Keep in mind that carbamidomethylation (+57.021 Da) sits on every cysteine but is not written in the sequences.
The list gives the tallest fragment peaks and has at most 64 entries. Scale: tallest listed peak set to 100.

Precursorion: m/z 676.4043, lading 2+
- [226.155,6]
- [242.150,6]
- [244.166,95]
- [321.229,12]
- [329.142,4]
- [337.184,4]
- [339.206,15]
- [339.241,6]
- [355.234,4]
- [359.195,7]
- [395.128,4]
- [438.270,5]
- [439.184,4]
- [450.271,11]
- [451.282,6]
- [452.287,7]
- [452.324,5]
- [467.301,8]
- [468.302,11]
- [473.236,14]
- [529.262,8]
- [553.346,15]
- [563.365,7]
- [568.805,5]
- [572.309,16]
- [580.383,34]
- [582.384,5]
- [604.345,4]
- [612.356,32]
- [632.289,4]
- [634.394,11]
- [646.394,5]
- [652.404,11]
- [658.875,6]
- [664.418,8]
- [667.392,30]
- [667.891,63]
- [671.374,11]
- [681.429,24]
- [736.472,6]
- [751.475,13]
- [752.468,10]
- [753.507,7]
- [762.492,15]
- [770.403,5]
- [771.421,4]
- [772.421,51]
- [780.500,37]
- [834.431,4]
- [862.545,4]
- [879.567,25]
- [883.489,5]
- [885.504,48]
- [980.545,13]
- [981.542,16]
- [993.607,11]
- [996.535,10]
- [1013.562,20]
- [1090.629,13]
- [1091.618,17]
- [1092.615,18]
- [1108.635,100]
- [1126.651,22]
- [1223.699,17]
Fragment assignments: b_10 (1108.64); y_2 (244.17); precursor-NH3++ (667.89); y_7 (772.42); y_8 (885.50); b_7 (780.50); b_5 (580.38); y_11++ (612.36); precursor-H2O++ (667.39); b_8 (879.57); b_6 (681.43); y_10 (1126.65); y_9 (1013.56); b_10-NH3 M+1 (1092.62); b_10-NH3 (1091.62); y_11 (1223.70); y_5 (572.31); b_7-H2O (762.49); PLQ internal (339.21); y_4 (473.24); b_10-H2O (1090.63); b_3-H2O (321.23); y_6 (671.37); b_4-NH3 (450.27); PLQLTV internal (652.40); b_9 (993.61); y_9-NH3 (996.54); b_4 (467.30); y_3 (359.20); PLQL internal (452.29); b_3 (339.24); b_2 (226.16); LQ internal (242.15); b_8-NH3 (862.55); LQL internal (355.23)
Assignment: KPLQLTVVNDPK, probability 99%
Mods: none; Formula: C61H106N16O18; Precursor mass error: +5.1 ppm; Cleavages seen: 10 of 11; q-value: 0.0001; Observed mass: 1350.794 Da; Order not shown by the fragments: P11-K12

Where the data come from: The sample was taken from Adineta vaga. Experimental condition: material: whole animal soluble protein extract. Digestion was done with trypsin. Instrument used: timsTOF Pro.